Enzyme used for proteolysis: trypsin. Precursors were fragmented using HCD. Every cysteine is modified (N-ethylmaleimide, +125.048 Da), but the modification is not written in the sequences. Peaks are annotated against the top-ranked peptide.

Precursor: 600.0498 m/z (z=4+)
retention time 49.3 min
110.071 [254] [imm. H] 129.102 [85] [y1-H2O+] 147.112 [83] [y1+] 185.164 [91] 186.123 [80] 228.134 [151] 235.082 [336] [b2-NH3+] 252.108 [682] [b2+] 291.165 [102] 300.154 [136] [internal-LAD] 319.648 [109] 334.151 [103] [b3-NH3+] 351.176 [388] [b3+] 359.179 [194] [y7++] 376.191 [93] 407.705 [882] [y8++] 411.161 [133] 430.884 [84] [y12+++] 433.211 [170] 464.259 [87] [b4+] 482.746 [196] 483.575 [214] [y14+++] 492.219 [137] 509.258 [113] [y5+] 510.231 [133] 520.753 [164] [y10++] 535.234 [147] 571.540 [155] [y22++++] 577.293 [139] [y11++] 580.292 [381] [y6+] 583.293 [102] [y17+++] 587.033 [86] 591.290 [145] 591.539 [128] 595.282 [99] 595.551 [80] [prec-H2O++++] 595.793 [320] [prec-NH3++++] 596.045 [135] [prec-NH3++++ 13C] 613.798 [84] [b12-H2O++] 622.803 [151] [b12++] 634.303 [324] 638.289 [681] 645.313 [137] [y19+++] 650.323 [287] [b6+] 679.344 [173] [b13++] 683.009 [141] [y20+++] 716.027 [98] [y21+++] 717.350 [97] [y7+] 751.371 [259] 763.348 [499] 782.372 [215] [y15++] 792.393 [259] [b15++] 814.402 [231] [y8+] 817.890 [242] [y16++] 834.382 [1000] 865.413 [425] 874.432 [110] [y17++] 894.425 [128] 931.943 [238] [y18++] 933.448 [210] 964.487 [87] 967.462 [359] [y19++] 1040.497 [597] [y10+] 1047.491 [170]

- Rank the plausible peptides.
  NHVLADLADGTHIPEPHASTSSK 0.99
Probably co-isolated: DHASVQINVAEVDESGK, charge 3, m/z 599.96; its peaks: 291.165 = y3+ | 411.161 = b4+ | 510.231 = b5+ | 535.234 = y5+ | 634.303 = y6+ | 638.289 = b6+ | 751.371 = b7+ | 763.348 = y7+ | 834.382 = y8+ | 865.413 = b8+ | 933.448 = y9+ | 964.487 = b9+ | 1047.491 = y10+